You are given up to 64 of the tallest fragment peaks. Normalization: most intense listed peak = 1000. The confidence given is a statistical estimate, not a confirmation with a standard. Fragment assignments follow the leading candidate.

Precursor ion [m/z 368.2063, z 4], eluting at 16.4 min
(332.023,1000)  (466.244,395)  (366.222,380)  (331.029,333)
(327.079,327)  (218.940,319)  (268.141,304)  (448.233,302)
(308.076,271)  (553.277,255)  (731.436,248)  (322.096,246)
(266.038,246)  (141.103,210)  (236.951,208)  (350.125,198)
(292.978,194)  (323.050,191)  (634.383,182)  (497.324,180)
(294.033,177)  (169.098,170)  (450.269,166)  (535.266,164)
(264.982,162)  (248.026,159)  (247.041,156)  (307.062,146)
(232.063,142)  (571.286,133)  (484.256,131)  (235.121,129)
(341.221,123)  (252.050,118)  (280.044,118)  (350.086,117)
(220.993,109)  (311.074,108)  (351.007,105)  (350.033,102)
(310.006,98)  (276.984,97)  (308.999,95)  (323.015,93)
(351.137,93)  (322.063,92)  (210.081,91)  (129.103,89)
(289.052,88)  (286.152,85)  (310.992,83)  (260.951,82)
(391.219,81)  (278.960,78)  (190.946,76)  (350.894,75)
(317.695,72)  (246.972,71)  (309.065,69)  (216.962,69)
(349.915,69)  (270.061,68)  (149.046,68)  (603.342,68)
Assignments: y3 +PPK at 341.221; y4 +R at 497.324; y5 +H at 634.383; y5^2 at 317.695; y6 +P at 731.436; y6^2 at 366.222; y8^2 +PA at 450.269; b2 +ER at 286.152; b4 +PT at 484.256; b5 +S at 571.286; y1-18 at 129.103; b2-18 at 268.141; b4-18 at 466.244; b5-18 at 553.277
Hits:
1. ERPTSPAPHRPPK, 0.99
Molecular formula: C64H104N22O18; Theoretical neutral mass: 1468.7899 Da; Mass error: +4.2 ppm; Taxon: Homo sapiens; Neutral mass: 1468.796 Da; Residues the ladder does not order: E1-R2, P3-T4, P6-A7, P11-K13

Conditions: Organism of origin: Homo sapiens. Cleavage enzyme: trypsin. Fragmentation type: HCD.